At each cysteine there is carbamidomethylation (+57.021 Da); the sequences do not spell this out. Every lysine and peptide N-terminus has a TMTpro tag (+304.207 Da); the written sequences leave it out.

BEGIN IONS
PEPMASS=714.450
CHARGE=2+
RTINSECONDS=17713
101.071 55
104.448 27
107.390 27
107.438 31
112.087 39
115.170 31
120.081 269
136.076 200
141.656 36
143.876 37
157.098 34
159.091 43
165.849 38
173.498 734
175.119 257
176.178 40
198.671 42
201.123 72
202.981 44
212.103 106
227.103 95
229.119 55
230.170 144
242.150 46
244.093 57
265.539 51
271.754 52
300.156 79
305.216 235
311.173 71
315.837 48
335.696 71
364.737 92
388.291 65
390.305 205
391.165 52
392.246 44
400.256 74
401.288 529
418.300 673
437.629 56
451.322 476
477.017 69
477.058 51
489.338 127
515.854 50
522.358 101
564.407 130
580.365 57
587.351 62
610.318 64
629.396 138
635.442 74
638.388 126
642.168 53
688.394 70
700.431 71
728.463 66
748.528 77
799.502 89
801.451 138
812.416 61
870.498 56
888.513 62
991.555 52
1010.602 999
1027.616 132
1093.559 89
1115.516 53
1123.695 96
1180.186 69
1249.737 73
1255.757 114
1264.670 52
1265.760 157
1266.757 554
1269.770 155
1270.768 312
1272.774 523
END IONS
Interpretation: LPNVALDLLR
Conf.: 99%
Other candidates: -
Modified residues: only the fixed ones
Calculated monoisotopic mass: 1426.8832 Da
Backbone bonds with an ion: 6 of 9
Protein: Myb-binding protein 1A (Mybbp1a, Q7TPV4)
Residues: 262-271
Taxon: Mus musculus
Precursor neutral mass: 1426.885 Da
Order not fixed by the main ion series: P2-N3, L6-D7
Peak assignments:
175.12 → y1
401.29 → y3
700.43 → y6
400.26 → y7^2
1010.60 → y9
418.30 → b1
629.40 → b3
728.46 → b4
799.50 → b5
1027.62 → b7
390.31 → a1
300.16 → int. ALD
311.17 → int. PNV
610.32 → int. PNVALD
112.09 → immonium R-NH3
305.22 → cleaved tag

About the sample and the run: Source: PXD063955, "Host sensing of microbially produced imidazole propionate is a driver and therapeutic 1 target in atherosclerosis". The sample comes from Mus musculus. Digested with trypsin. The mass spectrometer used was Orbitrap Fusion, with HCD as the fragmentation method.